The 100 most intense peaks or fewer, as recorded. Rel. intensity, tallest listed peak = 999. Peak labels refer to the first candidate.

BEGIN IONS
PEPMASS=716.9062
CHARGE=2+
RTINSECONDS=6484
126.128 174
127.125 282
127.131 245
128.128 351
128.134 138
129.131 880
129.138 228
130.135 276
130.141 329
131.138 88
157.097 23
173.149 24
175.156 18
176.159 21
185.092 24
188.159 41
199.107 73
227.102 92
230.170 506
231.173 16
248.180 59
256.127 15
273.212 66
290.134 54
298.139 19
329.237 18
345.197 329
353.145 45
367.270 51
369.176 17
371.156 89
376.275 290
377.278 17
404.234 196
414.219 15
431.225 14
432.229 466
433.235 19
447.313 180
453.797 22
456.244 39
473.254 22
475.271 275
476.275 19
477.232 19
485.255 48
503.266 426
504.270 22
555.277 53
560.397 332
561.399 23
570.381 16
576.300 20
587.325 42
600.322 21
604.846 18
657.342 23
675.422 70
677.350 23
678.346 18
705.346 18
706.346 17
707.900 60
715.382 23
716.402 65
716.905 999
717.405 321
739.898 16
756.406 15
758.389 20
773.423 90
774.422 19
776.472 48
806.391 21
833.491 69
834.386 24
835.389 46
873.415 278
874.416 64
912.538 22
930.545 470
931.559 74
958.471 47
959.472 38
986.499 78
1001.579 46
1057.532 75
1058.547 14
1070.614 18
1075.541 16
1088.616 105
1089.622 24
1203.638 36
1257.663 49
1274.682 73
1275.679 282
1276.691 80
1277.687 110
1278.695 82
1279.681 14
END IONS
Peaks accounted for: 126.128 is reporter ion, 127.125 is reporter ion, 127.131 is reporter ion, 128.128 is reporter ion, 128.134 is reporter ion, 129.131 is reporter ion, 129.138 is reporter ion, 130.135 is reporter ion, 130.141 is reporter ion, 131.138 is reporter ion, 230.170 is tag ion, 231.173 is tag ion M+1, 256.127 is int SAP, 345.197 is b1, 371.156 is int PGTD, 376.275 is y1, 377.278 is y1 M+1, 404.234 is a2, 414.219 is b2-H2O, 432.229 is b2, 433.235 is b2 M+1, 447.313 is y2, 475.271 is a3, 476.275 is a3 M+1, 485.255 is b3-H2O, 503.266 is b3, 504.270 is b3 M+1, 555.277 is int PGTDLA, 560.397 is y3, 561.399 is y3 M+1, 600.322 is b4, 657.342 is b5, 675.422 is y4, 707.900 is p-H2O++, 716.905 is p++, 717.405 is p++ M+1, 758.389 is b6, 776.472 is y5, 833.491 is y6, 873.415 is b7, 874.416 is b7 M+1, 912.538 is y7-H2O, 930.545 is y7, 986.499 is b8, 1001.579 is y8, 1057.532 is b9, 1088.616 is y9, 1089.622 is y9 M+1
Best hit: [+229.1629]-DSAPGTDLAK[+229.1629]
Probability correct: 0.99
Chemical formula: C56[13C]8H107N13[15N]2O21; Calculated monoisotopic mass: 1431.7975 Da; Explained intensity: 81%; Bonds covered: 9 of 9; Protein: Keratin, type I cytoskeletal 19 (KRT19, P08727); Location: 238-247; Cleavage: one end was not made by the enzyme

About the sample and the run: The sample was prepared from Homo sapiens. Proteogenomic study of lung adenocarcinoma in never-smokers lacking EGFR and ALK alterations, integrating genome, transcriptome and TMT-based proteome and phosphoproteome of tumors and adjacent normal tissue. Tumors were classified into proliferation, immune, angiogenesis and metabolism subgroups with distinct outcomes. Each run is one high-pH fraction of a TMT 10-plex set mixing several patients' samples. Sample details: material: lung tissue; clinical group: never-smoker lung adenocarcinoma without EGFR or ALK alteration; extract: tryptic peptides, high-pH reversed-phase fraction, global proteome; fraction: 1. The sample was digested using trypsin. Instrument and fragmentation method: Q Exactive, HCD.